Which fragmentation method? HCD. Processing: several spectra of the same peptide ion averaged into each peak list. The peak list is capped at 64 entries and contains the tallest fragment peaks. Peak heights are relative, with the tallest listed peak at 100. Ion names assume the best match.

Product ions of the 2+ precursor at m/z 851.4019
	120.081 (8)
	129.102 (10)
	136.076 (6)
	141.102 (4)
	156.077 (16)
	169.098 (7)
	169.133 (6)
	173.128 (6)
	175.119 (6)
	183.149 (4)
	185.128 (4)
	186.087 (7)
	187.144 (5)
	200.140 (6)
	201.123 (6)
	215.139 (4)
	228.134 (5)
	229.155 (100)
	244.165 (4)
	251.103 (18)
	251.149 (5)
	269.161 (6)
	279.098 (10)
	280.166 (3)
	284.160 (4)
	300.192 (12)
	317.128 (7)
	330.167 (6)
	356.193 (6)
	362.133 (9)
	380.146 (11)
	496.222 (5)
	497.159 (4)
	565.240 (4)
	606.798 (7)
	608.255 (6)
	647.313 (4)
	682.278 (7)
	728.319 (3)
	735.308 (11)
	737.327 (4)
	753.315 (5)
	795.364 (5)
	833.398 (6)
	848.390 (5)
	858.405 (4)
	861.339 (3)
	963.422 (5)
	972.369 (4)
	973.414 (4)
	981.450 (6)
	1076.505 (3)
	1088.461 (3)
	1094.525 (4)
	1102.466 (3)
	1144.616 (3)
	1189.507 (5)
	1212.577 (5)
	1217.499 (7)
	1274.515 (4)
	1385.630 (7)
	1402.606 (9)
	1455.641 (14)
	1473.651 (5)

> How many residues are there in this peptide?
A total of 15 residues.

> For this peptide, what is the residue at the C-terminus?
It is leucine or isoleucine (L/I).

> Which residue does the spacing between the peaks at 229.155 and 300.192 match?
Gap 71.037: alanine (A), residue mass 71.037.

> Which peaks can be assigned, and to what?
[(136.076, "imm. Y"), (141.102, "internal AP-CO"), (169.098, "internal AP"), (187.144, "internal TL-CO"), (200.140, "internal KA"), (215.139, "internal TL"), (229.155, "y2"), (251.103, "a2"), (251.149, "internal IH"), (279.098, "b2"), (300.192, "y3"), (330.167, "internal TLD"), (356.193, "y7-H2O^2"), (362.133, "b3-H2O"), (380.146, "b3"), (497.159, "internal HDED"), (608.255, "b5"), (728.319, "b13-H2O^2"), (737.327, "b13^2"), (858.405, "b7"), (973.414, "b8"), (981.450, "y9"), (1102.466, "b9"), (1189.507, "a10"), (1217.499, "b10"), (1274.515, "b11"), (1402.606, "b12"), (1455.641, "b13-H2O"), (1473.651, "b13")]

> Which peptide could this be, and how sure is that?
DYTLDIHDEDGKAPL, very strong

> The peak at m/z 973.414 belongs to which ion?
It is b8 at m/z 973.414: the first 8 residues (DYTLDIHD), charge 1+.